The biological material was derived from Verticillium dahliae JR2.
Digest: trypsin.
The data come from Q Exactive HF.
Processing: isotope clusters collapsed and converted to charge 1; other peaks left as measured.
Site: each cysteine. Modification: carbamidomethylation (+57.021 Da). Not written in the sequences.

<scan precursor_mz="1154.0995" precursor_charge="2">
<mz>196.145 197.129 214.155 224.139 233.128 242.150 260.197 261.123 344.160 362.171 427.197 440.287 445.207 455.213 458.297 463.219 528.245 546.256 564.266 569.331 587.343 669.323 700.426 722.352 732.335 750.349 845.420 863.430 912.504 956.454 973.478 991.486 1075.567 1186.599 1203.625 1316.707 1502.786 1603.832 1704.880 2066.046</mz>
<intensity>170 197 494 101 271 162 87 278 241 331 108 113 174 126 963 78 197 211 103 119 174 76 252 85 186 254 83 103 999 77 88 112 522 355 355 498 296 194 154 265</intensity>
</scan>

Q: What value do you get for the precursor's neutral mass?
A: From (m/z − 1.00728) × 2 we get 2306.184 Da.

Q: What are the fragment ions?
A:
214.155: a2
224.139: b2-H2O
233.128: internal-PY-CO
242.150: b2
260.197: y2
261.123: internal-PY
344.160: internal-PYT-H2O
362.171: internal-PYT
440.287: y4-H2O
455.213: internal-PDIE
458.297: y4
463.219: internal-PYTT
564.266: internal-PYTTT
569.331: y5-H2O
587.343: y5
700.426: y6
750.349: internal-PYTTTW
912.504: y8
973.478: b8-H2O
991.486: b8
1075.567: y9
1186.599: y10-NH3
1203.625: y10
1316.707: y11
1502.786: y12
1603.832: y13
1704.880: y14
2066.046: y17

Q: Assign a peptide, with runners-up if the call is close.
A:
1. QIPYTTTWIQYPDIEPTLK (firm)

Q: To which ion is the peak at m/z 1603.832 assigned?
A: The m/z 1603.832 peak is y13, meaning the last 13 residues (TWIQYPDIEPTLK), charge 1+.

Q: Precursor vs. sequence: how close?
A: That is an error of +0.4 ppm, since the calculated m/z is 1154.0990.

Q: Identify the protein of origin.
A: Uncharacterized protein (BJF96_g6527, A0A2J8EW78), residues 35 to 53.

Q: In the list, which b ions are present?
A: b2 and b8.